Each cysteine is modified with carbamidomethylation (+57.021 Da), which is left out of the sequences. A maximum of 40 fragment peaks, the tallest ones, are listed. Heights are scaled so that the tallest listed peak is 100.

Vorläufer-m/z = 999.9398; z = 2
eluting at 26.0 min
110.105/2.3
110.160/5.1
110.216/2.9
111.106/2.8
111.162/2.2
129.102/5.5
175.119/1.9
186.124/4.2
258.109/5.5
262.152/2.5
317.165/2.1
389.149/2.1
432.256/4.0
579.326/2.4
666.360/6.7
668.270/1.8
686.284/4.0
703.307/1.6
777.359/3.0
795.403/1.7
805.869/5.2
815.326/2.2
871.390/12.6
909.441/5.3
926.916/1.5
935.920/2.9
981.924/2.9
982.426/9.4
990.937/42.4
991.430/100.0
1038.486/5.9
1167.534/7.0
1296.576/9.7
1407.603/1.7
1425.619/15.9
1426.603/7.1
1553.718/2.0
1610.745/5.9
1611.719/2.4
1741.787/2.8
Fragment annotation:
- y1 +R, 175.119
- y2 +S, 262.152
- y4 +GL, 432.256
- y5 +F, 579.326
- y6 +S, 666.360
- y7 +E, 795.403
- y8 +N, 909.441
- y9 +E, 1038.486
- y10 +E, 1167.534
- y11 +E, 1296.576
- y12 +E, 1425.619
- y13 +K, 1553.718
- y13²⁺, 777.359
- y14 +G, 1610.745
- y14²⁺, 805.869
- y15 +M, 1741.787
- y15²⁺, 871.390
- y16²⁺ +E, 935.920
- b2 +QE, 258.109
- b3 +M, 389.149
- b6 +GKE, 703.307
- y12-H2O, 1407.603
- y16-H2O²⁺, 926.916
- b6-NH3, 686.284
- b7-NH3, 815.326
- precursor-H2O²⁺, 990.937
- precursor-NH3²⁺, 991.430
- int GK, 186.124
- int MGK, 317.165
Interpretation: QEMGKEEEENESFGLSR
Chance of being right: 99%
Mods: none
Chemical formula: C81H127N23O34S
Theoretical neutral mass: 1997.8636 Da
Explained intensity: 86%
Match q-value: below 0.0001
Organism: Mus musculus
Measured neutral mass: 1997.865 Da
Residues the ladder does not order: G14-L15

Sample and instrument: The biological material was derived from Mus musculus. The proteins were cleaved with trypsin. Acquisition: HCD on Orbitrap Exploris 480.